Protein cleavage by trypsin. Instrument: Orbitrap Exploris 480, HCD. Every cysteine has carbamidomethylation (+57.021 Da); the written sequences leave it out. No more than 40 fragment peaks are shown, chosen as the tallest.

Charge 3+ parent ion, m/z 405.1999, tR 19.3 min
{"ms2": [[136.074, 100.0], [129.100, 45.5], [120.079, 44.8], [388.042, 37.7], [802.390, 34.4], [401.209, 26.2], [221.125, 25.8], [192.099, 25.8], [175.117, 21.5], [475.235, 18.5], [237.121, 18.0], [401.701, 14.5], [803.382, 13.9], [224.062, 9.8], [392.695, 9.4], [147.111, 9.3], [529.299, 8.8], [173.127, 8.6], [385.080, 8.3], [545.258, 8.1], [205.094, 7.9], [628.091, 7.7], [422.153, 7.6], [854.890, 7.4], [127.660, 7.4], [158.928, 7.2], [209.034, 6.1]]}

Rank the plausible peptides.
YTFGSEKPER
Certainty: 0.99

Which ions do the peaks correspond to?
120.079 [imm F], 136.074 [imm Y], 175.117 [y1+], 205.094 [int. FG], 237.121 [a2+], 392.695 [y7-H2O++], 401.209 [y3+], 401.701 [y7++], 475.235 [y8++], 529.299 [y4+], 802.390 [y7+]